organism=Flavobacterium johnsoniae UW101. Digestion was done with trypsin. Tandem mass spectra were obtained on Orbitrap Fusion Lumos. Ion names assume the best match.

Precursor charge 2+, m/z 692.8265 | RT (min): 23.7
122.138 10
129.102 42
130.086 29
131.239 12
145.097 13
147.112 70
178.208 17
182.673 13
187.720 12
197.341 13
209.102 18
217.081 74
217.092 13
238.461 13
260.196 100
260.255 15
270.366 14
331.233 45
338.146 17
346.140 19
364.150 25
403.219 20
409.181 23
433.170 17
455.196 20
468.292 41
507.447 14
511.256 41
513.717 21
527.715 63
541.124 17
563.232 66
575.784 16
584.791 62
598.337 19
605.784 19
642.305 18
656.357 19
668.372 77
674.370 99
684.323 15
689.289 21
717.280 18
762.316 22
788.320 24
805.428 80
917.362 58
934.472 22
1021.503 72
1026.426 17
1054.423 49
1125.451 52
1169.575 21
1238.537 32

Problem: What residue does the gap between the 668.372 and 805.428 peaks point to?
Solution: Between the peaks lies a gap of 137.056, matching histidine (H), for which the residue mass is 137.059.

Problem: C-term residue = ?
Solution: Residue: lysine (K).

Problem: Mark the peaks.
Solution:
129.102: y1-H2O
130.086: y1-NH3
147.112: y1
209.102: internal-HA
217.081: b2
260.196: y2
331.233: y3
338.146: internal-EHA
346.140: b3-H2O
364.150: b3
403.219: y7++
409.181: internal-AEHA
433.170: b4-H2O
468.292: y4
511.256: y9++
527.715: b9++
563.232: b10++
575.784: y10-H2O++
584.791: y10++
642.305: y11++
668.372: y6
689.289: a6
717.280: b6
788.320: b7
805.428: y7
917.362: b8
934.472: y8
1021.503: y9
1026.426: a9
1054.423: b9
1125.451: b10
1238.537: b11

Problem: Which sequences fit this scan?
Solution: TDFSEHAEHALK [99%]

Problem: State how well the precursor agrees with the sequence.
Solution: From the calculated m/z, 692.8282, an error of -2.5 ppm follows.

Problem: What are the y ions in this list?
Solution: y1, y2, y3, y4, y6, y7, y8, y9, y10 and y11.